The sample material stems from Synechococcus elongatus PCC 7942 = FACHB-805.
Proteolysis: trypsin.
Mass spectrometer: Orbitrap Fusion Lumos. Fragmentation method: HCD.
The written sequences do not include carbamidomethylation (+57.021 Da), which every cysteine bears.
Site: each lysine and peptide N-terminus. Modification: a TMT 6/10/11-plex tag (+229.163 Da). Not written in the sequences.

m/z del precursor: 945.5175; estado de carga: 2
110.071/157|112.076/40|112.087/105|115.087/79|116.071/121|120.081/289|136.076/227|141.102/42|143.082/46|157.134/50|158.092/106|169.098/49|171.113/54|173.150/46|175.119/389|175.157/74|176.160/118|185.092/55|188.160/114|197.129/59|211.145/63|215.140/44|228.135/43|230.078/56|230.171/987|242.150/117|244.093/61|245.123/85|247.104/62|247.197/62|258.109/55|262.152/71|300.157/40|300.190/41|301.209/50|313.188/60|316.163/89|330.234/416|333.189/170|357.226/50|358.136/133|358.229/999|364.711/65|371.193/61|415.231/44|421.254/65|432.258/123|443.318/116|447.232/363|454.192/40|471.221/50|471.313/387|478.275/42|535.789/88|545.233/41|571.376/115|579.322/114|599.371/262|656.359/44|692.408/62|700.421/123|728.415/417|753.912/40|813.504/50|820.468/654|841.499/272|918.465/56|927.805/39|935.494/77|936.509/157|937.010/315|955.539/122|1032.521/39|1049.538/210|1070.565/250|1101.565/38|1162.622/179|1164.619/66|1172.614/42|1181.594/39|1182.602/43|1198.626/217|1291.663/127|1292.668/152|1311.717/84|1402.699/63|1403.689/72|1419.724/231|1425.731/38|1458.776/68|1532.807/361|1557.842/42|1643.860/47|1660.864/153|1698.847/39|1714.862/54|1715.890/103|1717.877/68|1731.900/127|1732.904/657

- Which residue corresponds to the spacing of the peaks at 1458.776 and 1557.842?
  Difference 99.066, in line with valine (V) (residue mass 99.068).

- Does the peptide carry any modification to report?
  The answer is no.

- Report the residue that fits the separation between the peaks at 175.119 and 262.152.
  For a gap of 87.033, the match is serine (S), with residue mass 87.032.

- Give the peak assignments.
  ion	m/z
Imm-R-NH3	112.087
Imm-F	120.081
y_1-NH3	158.092
int(VA)	171.113
y_1	175.119
int(IN)	228.135
int(ND)	230.078
intact tag	230.171
int(LQ)	242.150
int(DQ)	244.093
y_2-NH3	245.123
int(QE)	258.109
y_2	262.152
y_3-NH3	316.163
a_1	330.234
y_3	333.189
int(NDQ)	358.136
b_1	358.229
int(LQE)	371.193
y_4-NH3	415.231
y_4	432.258
a_2	443.318
int(INDQ)	471.221
b_2	471.313
a_3	571.376
y_5	579.322
b_3	599.371
y_6	692.408
a_4	700.421
b_4	728.415
a_5	813.504
y_7	820.468
b_5	841.499
y_8-NH3	918.465
y_8	935.494
precursor-H2O^2+	936.509
precursor-NH3^2+	937.010
b_6	955.539
y_9	1049.538
b_7	1070.565
y_10	1162.622
b_8-NH3	1181.594
b_8-NH3 13C	1182.602
b_8	1198.626
y_11	1291.663
y_11 13C	1292.668
b_9	1311.717
y_12-NH3	1402.699
y_12-NH3 13C	1403.689
y_12	1419.724
b_10	1458.776
y_13	1532.807
b_11	1557.842

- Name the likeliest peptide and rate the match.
  QLQEINDQLFVASR
Match confidence: firm, 99%
Not ruled out: none close

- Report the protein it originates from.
  Chromosomal replication initiator protein DnaA (dnaA, Q31P89), residues 468 to 481 (other genes whose proteins hold it: 1).

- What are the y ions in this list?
  y1, y2, y3, y4, y5, y6, y7, y8, y9, y10, y11, y12 and y13.